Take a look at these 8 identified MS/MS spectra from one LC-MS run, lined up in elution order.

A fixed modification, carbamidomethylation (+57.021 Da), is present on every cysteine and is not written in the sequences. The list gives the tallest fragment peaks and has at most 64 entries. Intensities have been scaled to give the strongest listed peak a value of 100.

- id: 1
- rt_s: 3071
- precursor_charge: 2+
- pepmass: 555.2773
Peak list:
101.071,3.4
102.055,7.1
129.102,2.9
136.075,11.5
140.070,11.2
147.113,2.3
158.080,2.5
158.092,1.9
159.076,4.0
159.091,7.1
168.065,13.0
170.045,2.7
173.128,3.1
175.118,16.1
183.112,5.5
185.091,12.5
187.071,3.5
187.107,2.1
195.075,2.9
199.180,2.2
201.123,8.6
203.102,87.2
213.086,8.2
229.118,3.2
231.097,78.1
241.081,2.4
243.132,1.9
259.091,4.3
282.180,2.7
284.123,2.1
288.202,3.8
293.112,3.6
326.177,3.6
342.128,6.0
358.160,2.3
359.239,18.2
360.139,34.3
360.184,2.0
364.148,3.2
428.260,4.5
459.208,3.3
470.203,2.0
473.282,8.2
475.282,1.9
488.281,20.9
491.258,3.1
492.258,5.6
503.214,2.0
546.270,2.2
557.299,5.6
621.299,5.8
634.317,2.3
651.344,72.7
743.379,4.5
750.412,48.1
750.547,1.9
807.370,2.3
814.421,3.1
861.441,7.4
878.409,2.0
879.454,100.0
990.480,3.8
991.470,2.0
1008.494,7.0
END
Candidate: TEEVYEALR
ID confidence: 0.99
Peak labels:
102.055,imm(E)
136.075,imm(Y)
158.092,y1-NH3
175.118,y1
201.123,internal EV-CO
203.102,a2
213.086,b2-H2O
229.118,internal EV
231.097,b2
241.081,internal EE-H2O
259.091,internal EE
288.202,y2
293.112,internal YE
326.177,y5++
342.128,b3-H2O
358.160,internal EEV
359.239,y3
360.139,b3
364.148,internal YEA
459.208,b4
488.281,y4
546.270,precursor-H2O++
634.317,y5-NH3
651.344,y5
750.412,y6
861.441,y7-H2O
879.454,y7
990.480,y8-H2O
991.470,y8-NH3
1008.494,y8

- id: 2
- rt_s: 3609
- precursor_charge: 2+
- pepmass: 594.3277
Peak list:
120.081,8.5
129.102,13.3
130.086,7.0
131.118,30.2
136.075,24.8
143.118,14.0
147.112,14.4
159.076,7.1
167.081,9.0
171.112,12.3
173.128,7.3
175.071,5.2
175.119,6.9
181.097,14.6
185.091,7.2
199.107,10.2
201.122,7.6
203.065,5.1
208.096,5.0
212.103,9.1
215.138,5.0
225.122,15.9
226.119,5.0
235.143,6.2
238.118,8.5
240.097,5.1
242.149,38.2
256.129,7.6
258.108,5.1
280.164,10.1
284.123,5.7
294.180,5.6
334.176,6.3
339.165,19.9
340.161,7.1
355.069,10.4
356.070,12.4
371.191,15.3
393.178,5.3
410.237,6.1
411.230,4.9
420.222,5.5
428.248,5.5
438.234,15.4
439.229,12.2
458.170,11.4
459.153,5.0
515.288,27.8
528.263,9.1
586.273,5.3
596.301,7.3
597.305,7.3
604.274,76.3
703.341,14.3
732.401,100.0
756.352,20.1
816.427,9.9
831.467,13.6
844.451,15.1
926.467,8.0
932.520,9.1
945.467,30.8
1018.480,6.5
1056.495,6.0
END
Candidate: TGPTVPQNVFK
ID confidence: 0.99
Peak labels:
120.081,imm(F)
129.102,y1-H2O
130.086,y1-NH3
147.112,y1
159.076,b2
238.118,b3-H2O
256.129,b3
294.180,y2
339.165,b4-H2O
340.161,internal PQN
438.234,b5-H2O
439.229,internal VPQN
515.288,y9++
732.401,y6
831.467,y7
932.520,y8

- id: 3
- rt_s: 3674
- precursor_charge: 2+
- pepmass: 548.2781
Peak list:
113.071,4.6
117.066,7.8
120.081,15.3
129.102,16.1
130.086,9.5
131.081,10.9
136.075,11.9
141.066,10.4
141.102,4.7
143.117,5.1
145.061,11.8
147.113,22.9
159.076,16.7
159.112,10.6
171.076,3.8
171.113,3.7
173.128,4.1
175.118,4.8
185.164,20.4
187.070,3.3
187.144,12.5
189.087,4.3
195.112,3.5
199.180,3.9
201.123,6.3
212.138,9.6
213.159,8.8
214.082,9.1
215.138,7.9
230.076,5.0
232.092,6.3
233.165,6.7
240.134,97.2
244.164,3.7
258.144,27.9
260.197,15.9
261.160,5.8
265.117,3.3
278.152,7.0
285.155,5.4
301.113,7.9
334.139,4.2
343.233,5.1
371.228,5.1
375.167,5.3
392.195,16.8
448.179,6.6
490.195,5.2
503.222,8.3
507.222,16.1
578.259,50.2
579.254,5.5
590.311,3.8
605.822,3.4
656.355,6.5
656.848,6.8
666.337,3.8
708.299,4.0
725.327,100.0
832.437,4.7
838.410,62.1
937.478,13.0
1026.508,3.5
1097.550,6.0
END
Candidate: GTVLFADNMK
ID confidence: 0.99
Peak labels:
120.081,imm(F)
129.102,y1-H2O
130.086,y1-NH3
131.081,a2
141.066,b2-H2O
147.113,y1
159.076,b2
173.128,internal TV-CO
185.164,internal VL-CO
187.070,internal AD
201.123,internal TV
213.159,internal VL
230.076,internal DN
233.165,internal LF-CO
240.134,b3-H2O
258.144,b3
261.160,internal LF
278.152,y2
301.113,internal ADN
334.139,internal FAD
343.233,a4
371.228,b4
375.167,y3-NH3
392.195,y3
448.179,internal FADN
490.195,y4-NH3
507.222,y4
578.259,y5
708.299,y6-NH3
725.327,y6
838.410,y7
937.478,y8

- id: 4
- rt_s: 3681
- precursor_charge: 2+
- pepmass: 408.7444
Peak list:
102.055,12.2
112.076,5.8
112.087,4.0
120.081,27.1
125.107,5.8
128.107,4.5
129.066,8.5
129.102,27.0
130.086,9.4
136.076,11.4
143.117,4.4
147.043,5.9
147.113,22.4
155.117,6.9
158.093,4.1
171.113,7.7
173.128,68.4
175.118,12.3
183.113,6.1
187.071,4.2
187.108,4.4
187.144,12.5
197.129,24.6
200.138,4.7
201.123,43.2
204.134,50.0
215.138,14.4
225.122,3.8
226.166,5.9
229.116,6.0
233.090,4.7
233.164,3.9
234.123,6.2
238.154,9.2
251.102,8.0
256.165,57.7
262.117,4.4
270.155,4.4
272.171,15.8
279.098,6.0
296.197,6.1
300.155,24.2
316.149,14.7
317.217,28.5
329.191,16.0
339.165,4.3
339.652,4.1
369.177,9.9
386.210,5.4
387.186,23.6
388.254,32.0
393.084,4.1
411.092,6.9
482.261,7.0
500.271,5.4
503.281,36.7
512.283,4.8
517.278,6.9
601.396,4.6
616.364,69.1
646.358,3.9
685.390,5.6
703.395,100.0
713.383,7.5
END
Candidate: LSLDALGK
ID confidence: 0.99
Peak labels:
129.102,y1-H2O
130.086,y1-NH3
143.117,internal LG-CO
147.113,y1
171.113,internal LG
173.128,a2
183.113,b2-H2O
187.071,internal DA
187.108,y2-NH3
201.123,b2
204.134,y2
229.116,internal LD
296.197,b3-H2O
300.155,internal LDA
316.149,internal SLD
317.217,y3
387.186,internal SLDA
388.254,y4
482.261,b5-H2O
500.271,b5
503.281,y5
616.364,y6
685.390,y7-H2O
703.395,y7

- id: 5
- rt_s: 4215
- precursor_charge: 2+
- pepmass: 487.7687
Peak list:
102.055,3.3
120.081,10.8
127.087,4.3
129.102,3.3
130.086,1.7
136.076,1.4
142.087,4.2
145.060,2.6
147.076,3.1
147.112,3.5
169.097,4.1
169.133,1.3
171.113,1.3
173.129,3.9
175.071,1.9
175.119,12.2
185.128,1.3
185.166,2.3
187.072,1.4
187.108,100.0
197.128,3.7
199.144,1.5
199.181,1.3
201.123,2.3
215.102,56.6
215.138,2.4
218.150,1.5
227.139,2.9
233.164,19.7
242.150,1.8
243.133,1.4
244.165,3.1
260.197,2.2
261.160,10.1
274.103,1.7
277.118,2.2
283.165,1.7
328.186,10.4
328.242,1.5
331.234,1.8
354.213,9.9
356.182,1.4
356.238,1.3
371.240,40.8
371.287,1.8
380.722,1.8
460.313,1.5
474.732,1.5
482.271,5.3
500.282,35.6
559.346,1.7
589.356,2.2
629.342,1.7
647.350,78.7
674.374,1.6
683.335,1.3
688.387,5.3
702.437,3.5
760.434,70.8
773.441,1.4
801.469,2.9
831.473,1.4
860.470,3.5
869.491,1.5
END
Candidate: DVLFEPVR
ID confidence: 0.99
Peak labels:
102.055,imm(E)
120.081,imm(F)
169.133,internal PV-CO
175.119,y1
187.108,a2
197.128,internal PV
215.102,b2
233.164,internal LF-CO
261.160,internal LF
277.118,internal FE
328.186,b3
354.213,y3-NH3
371.240,y3
380.722,y6++
482.271,y4-H2O
500.282,y4
629.342,y5-H2O
647.350,y5
683.335,b6-H2O
760.434,y6
Probable co-eluting peptide: SGELESLLK [z=2] - b2 145.060, y1 147.112, y2 260.197, b3 274.103, y4 460.313, y5 589.356, y6 702.437

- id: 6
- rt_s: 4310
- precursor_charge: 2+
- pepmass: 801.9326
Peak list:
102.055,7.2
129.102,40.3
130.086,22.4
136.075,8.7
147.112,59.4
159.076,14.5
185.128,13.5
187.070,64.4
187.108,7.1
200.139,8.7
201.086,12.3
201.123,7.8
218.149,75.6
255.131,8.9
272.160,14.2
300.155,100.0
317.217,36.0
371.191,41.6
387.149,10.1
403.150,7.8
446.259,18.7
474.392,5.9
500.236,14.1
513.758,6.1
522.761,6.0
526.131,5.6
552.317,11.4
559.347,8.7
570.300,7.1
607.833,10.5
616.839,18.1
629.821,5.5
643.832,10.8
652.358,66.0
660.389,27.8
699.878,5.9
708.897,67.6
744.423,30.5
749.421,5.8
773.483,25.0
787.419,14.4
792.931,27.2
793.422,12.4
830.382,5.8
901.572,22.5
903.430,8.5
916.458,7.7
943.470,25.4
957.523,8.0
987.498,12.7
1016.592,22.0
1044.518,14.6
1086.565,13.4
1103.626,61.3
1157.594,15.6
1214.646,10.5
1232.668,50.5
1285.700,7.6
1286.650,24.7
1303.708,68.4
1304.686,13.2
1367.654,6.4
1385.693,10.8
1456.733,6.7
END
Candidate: DALAESDKITLEVAK
ID confidence: 0.99
Peak labels:
102.055,imm(E)
129.102,y1-H2O
130.086,y1-NH3
147.112,y1
159.076,a2
185.128,internal AL
187.070,b2
200.139,y2-H2O
201.086,internal AE
201.123,y2-NH3
218.149,y2
272.160,a3
300.155,b3
317.217,y3
371.191,b4
446.259,y4
500.236,b5
513.758,b10-H2O++
522.761,b10++
552.317,y10++
559.347,y5
570.300,b11-H2O++
607.833,y11-H2O++
616.839,y11++
643.832,b12++
652.358,y12++
660.389,y6
708.897,y13++
744.423,y14++
773.483,y7
792.931,precursor-H2O++
793.422,precursor-NH3++
830.382,b8
901.572,y8
943.470,b9
1016.592,y9
1044.518,b10
1103.626,y10
1157.594,b11
1214.646,y11-H2O
1232.668,y11
1285.700,y12-H2O
1286.650,b12
1303.708,y12
1385.693,b13
1456.733,b14

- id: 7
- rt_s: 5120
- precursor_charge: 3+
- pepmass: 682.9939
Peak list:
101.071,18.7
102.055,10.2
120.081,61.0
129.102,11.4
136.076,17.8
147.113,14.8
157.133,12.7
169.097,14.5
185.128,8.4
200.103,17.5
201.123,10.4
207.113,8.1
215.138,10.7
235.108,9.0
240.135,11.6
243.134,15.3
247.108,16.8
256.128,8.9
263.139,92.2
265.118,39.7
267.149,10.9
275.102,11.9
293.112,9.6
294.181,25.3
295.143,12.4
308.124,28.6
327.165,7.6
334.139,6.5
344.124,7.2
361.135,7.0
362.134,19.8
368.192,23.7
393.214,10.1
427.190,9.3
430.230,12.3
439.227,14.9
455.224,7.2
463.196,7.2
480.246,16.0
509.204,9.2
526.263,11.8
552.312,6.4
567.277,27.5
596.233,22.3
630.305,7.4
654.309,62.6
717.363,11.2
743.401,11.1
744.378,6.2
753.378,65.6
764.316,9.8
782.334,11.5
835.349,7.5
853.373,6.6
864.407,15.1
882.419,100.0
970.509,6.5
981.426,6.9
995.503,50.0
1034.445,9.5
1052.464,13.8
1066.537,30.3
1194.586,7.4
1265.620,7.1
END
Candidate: EYSFSPAAQAIEVSSGEFK
ID confidence: 0.99
Peak labels:
101.071,imm(Q)
102.055,a1
120.081,imm(F)
129.102,y1-H2O
136.076,imm(Y)
147.113,y1
157.133,internal AI-CO
169.097,internal PA
185.128,internal AI
200.103,internal AQ
207.113,internal SF-CO
215.138,internal IE-CO
235.108,internal SF
240.135,internal PAA
243.134,internal IE
256.128,internal SPA
265.118,a2
275.102,b2-H2O
293.112,b2
294.181,y2
327.165,internal SPAA
334.139,internal GEF
361.135,internal SSGE
362.134,b3-H2O
368.192,y7-H2O++
439.227,internal PAAQA
480.246,y4
509.204,b4-H2O
552.312,internal PAAQAI
567.277,y5
596.233,b5-H2O
654.309,y6
717.363,y14++
753.378,y7
764.316,b7-H2O
782.334,b7
835.349,b8-H2O
853.373,b8
864.407,y8-H2O
882.419,y8
981.426,b9
995.503,y9
1034.445,b10-H2O
1052.464,b10
1066.537,y10
1194.586,y11
1265.620,y12

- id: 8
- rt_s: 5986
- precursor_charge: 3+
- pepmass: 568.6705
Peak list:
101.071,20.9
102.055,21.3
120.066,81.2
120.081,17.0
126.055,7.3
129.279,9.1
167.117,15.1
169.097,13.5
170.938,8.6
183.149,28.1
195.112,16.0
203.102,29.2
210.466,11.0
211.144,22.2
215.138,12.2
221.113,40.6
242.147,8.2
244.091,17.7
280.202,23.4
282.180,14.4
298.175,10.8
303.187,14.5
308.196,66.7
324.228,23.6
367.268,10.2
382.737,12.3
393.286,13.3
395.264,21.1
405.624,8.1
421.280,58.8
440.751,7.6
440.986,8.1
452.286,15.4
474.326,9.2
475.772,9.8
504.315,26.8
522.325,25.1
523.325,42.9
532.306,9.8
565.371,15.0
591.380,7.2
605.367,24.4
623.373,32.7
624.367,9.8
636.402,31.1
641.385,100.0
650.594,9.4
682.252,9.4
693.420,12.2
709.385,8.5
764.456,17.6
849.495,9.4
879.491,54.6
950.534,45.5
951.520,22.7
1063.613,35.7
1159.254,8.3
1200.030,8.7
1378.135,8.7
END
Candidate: APILGALQDALPPILTT
ID confidence: 0.99
Peak labels:
101.071,imm(Q)
102.055,y1-H2O
120.066,y1
167.117,internal PP-CO
169.097,b2
183.149,internal PI-CO
195.112,internal PP
203.102,y2-H2O
211.144,internal PI
215.138,internal LT
221.113,y2
242.147,internal LQ
244.091,internal QD
282.180,b3
308.196,internal LPP
324.228,internal PIL
367.268,a4
395.264,b4
421.280,internal LPPI
452.286,b5
522.325,internal PPILT
523.325,b6
565.371,internal PILGAL
623.373,y6-H2O
636.402,b7
641.385,y6
879.491,b9
950.534,b10
1063.613,b11

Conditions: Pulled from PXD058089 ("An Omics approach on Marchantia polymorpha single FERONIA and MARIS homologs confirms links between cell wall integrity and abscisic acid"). Taxonomy: Marchantia polymorpha. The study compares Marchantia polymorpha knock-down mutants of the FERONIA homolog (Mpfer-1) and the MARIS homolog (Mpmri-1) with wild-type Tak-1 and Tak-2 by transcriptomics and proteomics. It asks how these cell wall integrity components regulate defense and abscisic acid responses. Conditions of this sample: run type: fraction series; material: thallus with rhizoids; pooled conditions: Tak-1, Tak-2, Mpfer-1, Mpmri-1; extract: strong cation exchange fractionation; fraction: SCX fraction 5. The protein sample was treated with trypsin for digestion. Acquisition details: instrument Q Exactive Plus, fragmentation HCD.